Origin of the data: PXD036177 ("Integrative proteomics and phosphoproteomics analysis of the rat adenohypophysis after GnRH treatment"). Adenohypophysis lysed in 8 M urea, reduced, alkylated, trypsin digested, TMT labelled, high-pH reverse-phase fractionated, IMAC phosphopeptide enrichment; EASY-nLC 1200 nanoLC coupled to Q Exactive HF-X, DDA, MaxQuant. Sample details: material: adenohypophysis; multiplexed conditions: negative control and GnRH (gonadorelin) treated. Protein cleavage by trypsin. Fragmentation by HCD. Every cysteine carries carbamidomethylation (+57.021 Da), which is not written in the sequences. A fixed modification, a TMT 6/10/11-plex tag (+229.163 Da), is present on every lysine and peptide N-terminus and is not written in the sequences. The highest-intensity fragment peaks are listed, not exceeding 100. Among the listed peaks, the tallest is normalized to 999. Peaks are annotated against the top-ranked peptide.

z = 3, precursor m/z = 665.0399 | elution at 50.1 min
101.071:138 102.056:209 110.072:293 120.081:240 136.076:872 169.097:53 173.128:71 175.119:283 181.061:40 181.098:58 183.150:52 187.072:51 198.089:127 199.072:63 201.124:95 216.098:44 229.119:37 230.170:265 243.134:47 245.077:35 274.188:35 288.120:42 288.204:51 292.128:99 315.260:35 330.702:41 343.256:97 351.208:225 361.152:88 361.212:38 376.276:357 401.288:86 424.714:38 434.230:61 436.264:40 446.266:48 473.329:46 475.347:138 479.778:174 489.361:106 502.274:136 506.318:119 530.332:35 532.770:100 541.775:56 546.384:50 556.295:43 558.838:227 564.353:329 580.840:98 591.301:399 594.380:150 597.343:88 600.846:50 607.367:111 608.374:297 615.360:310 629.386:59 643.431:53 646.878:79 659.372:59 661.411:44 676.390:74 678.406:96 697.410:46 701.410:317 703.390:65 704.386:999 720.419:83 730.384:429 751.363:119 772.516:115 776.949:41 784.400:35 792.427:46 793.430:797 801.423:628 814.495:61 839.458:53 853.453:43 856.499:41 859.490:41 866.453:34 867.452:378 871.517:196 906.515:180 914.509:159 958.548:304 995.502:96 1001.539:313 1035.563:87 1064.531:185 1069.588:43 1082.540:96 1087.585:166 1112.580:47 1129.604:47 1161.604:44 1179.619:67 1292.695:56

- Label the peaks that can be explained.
  136.076,immonium Y
793.430,b5
564.353,y4
701.410,y5
958.548,y8
110.072,immonium H
175.119,y1
230.170,whole tag
351.208,y5++
102.056,immonium E
871.517,y7
906.515,b6
479.778,y8++
1087.585,y9
506.318,b2
607.367,b3
343.256,b1
678.406,b4
1035.563,b7
401.288,y3
1179.619,b9
814.495,y6
1292.695,b10
288.204,y2
600.846,y10++
1161.604,b9-H2O
1069.588,y9-H2O
853.453,b13++
288.120,internal-TAD
436.264,y7++
315.260,a1

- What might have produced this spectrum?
    LYTADLESGLHYLLR (confidence 0.99)

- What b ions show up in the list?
  b1, b2, b3, b4, b5, b6, b7, b9, b10 and b13.

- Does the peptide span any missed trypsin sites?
  There are none.

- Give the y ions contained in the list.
  y1, y2, y3, y4, y5, y6, y7, y8, y9 and y10.